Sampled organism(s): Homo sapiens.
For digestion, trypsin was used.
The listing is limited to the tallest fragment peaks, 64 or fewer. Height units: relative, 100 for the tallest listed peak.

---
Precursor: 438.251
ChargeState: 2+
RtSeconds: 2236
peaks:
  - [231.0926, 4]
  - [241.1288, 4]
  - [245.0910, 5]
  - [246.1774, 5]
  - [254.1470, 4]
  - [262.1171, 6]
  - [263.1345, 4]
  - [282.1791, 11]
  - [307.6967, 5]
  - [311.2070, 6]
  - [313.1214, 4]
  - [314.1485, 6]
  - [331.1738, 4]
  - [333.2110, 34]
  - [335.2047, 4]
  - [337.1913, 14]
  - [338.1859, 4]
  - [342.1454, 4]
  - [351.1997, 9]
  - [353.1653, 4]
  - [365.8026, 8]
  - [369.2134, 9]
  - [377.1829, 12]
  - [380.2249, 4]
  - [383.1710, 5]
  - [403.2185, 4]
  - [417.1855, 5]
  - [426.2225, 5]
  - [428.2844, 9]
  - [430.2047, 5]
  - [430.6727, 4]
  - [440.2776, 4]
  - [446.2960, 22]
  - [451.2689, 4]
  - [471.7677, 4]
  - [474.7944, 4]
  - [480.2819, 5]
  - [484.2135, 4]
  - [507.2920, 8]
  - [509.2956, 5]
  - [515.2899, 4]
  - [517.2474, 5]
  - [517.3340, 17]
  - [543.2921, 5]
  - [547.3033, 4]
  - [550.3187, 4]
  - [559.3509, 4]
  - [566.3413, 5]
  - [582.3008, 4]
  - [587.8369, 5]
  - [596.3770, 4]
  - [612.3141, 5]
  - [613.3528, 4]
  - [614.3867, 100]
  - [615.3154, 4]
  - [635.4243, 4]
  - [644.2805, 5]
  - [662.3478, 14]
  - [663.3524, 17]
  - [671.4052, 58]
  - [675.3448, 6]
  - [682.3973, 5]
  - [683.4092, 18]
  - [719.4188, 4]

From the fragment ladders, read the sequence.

From precursor m/z 438.251 and charge 2+, the neutral mass comes to 874.487 Da.

y series (read from the C-terminus; start 19.018, water plus a proton):
y2 246.1774: +227.1596 = a mass that would fit K + V
y3 333.2110: +87.0336 = S
y4 446.2960: +113.0850 = L/I
y5 517.3340: +71.0380 = A
y6 614.3867: +97.0527 = P
y7 671.4052: +57.0185 = G
Step from the final y ion to the whole peptide (MH+): 204.09 = F with the terminal +57.02

With a proton (1.007) as the starting point, the b ladder from the N-terminus reads:
b2 262.1171: +261.1098 = a mass that would fit F + N
b4 430.2047: +168.0876 = a mass that would fit A + P
b5 543.2921: +113.0874 = L/I
How far from the last b ion to MH+ minus water? 314.19 = a mass that would fit K + W

Reading, N- to C-terminus: [Carbamidomethyl]-FGPALS<gap 227.1596> (unresolved stretches are given as masses). Mass does not tell L from I, so L stands for either.

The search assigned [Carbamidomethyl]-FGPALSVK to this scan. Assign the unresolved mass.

- VK: calculated 227.163, observed 227.1596
Total: 874.491 Da calculated, 874.487 Da from the precursor.

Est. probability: 0.90
Peak identities: 246.1774 (y2+), 262.1171 (b2+), 282.1791 (int. PAL), 307.6967 (y6++), 331.1738 (a3+), 333.2110 (y3+), 369.2134 (int. PALS), 428.2844 (y4-H2O+), 430.2047 (b4+), 446.2960 (y4+), 517.3340 (y5+), 543.2921 (b5+), 596.3770 (y6-H2O+), 612.3141 (b6-H2O+), 614.3867 (y6+), 671.4052 (y7+)